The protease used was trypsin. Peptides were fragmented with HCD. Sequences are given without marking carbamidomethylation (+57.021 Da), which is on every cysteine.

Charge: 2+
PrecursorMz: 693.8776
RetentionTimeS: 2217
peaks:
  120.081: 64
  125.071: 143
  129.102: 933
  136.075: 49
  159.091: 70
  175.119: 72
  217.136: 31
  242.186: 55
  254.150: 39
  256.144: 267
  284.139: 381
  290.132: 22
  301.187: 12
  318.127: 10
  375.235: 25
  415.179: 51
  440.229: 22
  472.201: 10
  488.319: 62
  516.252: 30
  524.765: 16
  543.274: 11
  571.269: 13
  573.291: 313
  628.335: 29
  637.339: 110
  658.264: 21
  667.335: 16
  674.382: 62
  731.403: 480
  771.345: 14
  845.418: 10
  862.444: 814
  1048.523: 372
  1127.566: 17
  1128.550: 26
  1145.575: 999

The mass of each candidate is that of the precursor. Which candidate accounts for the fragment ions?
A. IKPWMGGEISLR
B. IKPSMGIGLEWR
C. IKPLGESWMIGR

Choice A, IKPWMGGEISLR.

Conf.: almost certain, 99%
Fragment annotation:
159.091	imm. W
175.119	y1
242.186	b2
256.144	internal-PW-CO
284.139	internal-PW
290.132	internal-WM-CO
318.127	internal-WM
375.235	y3
415.179	internal-PWM
472.201	internal-PWMG
488.319	y4
516.252	y9-NH3++
524.765	y9++
543.274	internal-KPWM
573.291	y10++
628.335	y11-H2O++
637.339	y11++
658.264	internal-PWMGGE
674.382	y6
731.403	y7
845.418	y8-NH3
862.444	y8
1048.523	y9
1127.566	y10-H2O
1128.550	y10-NH3
1145.575	y10